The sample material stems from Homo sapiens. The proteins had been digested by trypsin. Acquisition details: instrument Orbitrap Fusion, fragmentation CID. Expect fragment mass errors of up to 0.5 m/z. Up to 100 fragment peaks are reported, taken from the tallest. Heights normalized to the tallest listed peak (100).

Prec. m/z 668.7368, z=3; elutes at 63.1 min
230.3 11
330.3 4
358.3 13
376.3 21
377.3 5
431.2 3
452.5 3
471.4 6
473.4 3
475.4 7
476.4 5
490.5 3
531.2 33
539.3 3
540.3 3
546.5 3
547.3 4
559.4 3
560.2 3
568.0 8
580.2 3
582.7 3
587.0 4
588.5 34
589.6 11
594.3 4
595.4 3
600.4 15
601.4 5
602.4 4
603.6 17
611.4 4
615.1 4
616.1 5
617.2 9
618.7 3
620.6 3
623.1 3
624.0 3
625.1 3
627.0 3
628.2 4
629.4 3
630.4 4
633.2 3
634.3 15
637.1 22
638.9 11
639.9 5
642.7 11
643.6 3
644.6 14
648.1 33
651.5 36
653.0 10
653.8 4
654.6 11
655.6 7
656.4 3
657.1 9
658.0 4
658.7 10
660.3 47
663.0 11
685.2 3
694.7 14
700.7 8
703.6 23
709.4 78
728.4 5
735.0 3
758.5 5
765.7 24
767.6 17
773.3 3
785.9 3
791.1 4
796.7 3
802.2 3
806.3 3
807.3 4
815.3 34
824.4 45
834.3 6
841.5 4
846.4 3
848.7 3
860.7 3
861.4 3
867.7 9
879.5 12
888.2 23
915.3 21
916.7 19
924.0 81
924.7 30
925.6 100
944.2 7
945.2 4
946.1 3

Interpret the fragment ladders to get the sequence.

With m/z 668.7368 and charge 3+, the precursor has a neutral mass of 2003.189 Da.

y ions in order from the C-terminus, measured from water plus a proton (19.018):
y1 376.3: +357.3 = K(+229.16)
y2 475.4: +99.1 = V
y3 588.5: +113.1 = L/I
y4 703.6: +115.1 = D
MH+ minus the last y ion: 1300.6 = an open gap

Here is the b series, read from the N-terminus and starting from a proton (1.007):
b1 358.3: +357.3 = Q with the terminal +229.16
b2 471.4: +113.1 = L/I
b3 600.4: +129.0 = E
b4 728.4: +128.0 = Q

Between the cleavages of b 728.4 and y 703.6, by the precursor mass: 573.2 = an open gap

Reading, N- to C-terminus: (+229.16)-QLEQ[573.2]DLVK(+229.16) (unresolved stretches are given as masses). L = Leu or Ile.

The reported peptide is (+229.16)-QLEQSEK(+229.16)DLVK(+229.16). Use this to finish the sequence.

573.2 = SEK(+229.16) (calculated 573.333)
Calculated mass 2003.187 Da; observed 2003.189 Da.

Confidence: confident
Peak identities: 376.3 [y1], 475.4 [y2], 588.5 [y3], 703.6 [y4], 531.2 [y5^2], 638.9 [y7^2], 767.6 [y9^2], 824.4 [y10^2], 358.3 [b1], 471.4 [b2], 600.4 [b3], 728.4 [b4], 651.5 [b7^2], 765.7 [b9^2], 330.3 [a1], 663.0 [p-18^3], 377.3 [y1 iso1], 589.6 [y3 iso1], 601.4 [b3 iso1]